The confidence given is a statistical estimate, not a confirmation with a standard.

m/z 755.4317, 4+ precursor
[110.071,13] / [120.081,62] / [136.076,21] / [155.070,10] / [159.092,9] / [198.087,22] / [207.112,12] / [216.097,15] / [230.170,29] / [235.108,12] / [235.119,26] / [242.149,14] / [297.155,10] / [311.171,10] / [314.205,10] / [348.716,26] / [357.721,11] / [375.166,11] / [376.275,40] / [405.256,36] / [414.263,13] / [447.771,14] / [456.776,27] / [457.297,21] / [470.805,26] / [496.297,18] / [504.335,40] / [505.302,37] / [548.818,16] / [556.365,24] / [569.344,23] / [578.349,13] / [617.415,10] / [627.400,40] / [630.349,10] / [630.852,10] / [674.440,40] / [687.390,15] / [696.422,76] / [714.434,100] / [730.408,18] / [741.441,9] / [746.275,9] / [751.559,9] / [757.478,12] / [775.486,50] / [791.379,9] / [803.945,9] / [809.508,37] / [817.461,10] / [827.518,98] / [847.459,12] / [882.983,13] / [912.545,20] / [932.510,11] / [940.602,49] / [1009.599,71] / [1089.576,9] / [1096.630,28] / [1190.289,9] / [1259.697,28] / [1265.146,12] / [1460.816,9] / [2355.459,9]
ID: (tmt)-VGAVASLIQSVASFSIYSPHTGIQK(tmt)
Conf.: high
Not ruled out: nothing close
Error: +0.7 ppm
Matched intensity: 80%
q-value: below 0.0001
From protein: Carboxypeptidase Q (Cpq, Q9WVJ3)
Protein positions: 195-219
Organism: Mus musculus
Order not fixed by the main ion series: V1-A3, Q9-S10, S15-I16
Fragment assignments:
[110.071,13] "imm(H)" / [120.081,62] "imm(F)" / [136.076,21] "imm(Y)" / [155.070,10] "none" / [159.092,9] "none" / [198.087,22] "internal QS-H2O" / [207.112,12] "internal SF-CO" / [216.097,15] "internal QS" / [230.170,29] "cleaved tag" / [235.108,12] "internal SF" / [235.119,26] "internal PH" / [242.149,14] "internal IQ" / [297.155,10] "none" / [311.171,10] "none" / [314.205,10] "internal SLI" / [348.716,26] "none" / [357.721,11] "none" / [375.166,11] "none" / [376.275,40] "y1" / [405.256,36] "none" / [414.263,13] "none" / [447.771,14] "y6-H2O^2" / [456.776,27] "y6^2" / [457.297,21] "b3" / [470.805,26] "none" / [496.297,18] "y7-H2O^2" / [504.335,40] "y2" / [505.302,37] "y7^2" / [548.818,16] "y8^2" / [556.365,24] "b4" / [569.344,23] "none" / [578.349,13] "none" / [617.415,10] "y3" / [627.400,40] "b5" / [630.349,10] "y9^2" / [630.852,10] "y9^2 isotope" / [674.440,40] "y4" / [687.390,15] "none" / [696.422,76] "b6-H2O" / [714.434,100] "b6" / [730.408,18] "y11^2" / [741.441,9] "none" / [746.275,9] "none" / [751.559,9] "none" / [757.478,12] "y5-H2O" / [775.486,50] "y5" / [791.379,9] "none" / [803.945,9] "y12^2" / [809.508,37] "b7-H2O" / [817.461,10] "none" / [827.518,98] "b7" / [847.459,12] "y13^2" / [882.983,13] "y14^2" / [912.545,20] "y6" / [932.510,11] "y15^2" / [940.602,49] "b8" / [1009.599,71] "y7" / [1089.576,9] "none" / [1096.630,28] "y8" / [1190.289,9] "none" / [1259.697,28] "y9" / [1265.146,12] "none" / [1460.816,9] "none" / [2355.459,9] "none"

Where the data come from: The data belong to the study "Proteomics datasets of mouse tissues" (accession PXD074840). The biological source of the sample is Mus musculus. Conditions of this sample: strain: C57BL/6N; sex: male and female mixed in TMT set. The sample was digested using trypsin. Which instrument and fragmentation? Orbitrap Exploris 240 and HCD.